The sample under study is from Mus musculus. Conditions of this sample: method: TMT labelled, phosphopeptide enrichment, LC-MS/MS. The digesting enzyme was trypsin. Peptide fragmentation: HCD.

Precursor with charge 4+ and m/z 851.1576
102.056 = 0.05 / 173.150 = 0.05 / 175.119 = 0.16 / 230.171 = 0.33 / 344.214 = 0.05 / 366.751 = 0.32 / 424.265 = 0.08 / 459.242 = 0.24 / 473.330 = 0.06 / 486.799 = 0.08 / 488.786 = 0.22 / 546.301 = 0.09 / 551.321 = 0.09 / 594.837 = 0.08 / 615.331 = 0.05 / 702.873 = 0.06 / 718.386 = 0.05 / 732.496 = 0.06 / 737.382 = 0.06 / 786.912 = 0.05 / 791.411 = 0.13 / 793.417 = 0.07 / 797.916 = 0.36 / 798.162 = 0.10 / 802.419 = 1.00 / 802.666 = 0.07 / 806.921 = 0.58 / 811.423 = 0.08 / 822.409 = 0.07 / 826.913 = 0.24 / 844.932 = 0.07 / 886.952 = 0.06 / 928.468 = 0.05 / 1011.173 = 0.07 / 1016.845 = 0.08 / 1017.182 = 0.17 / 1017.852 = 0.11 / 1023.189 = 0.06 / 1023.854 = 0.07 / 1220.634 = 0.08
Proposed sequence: [TMT6plex]-NDGVK[TMT6plex]ESSES[Phospho]TNT[Phospho]TIEDEDTK[TMT6plex]VR
Reliability: 0.25
Also possible: [TMT6plex]-NDGVK[TMT6plex]ESSES[Phospho]TNTT[Phospho]IEDEDTK[TMT6plex]VR [0.25]; [TMT6plex]-NDGVK[TMT6plex]ESSEST[Phospho]NT[Phospho]TIEDEDTK[TMT6plex]VR [0.10]; [TMT6plex]-NDGVK[TMT6plex]ESSES[Phospho]T[Phospho]NTTIEDEDTK[TMT6plex]VR [0.10]; none of these [0.30]
Too few site-determining ions to place the modification firmly.
Peak assignments, assuming the first:
- y1, 175.119
- y4, 732.496
- y4++, 366.751
- y5++, 424.265
- y6++, 488.786
- y7++, 546.301
- y8, 1220.634
- b1, 344.214
- b2, 459.242
- b4, 615.331
- b5++, 486.799
- b6++, 551.321
- b7++, 594.837
- b9++, 702.873
- b10-H3PO4++, 737.382
- b12-H3PO4++, 844.932
- Imm-E, 102.056
- whole tag, 230.171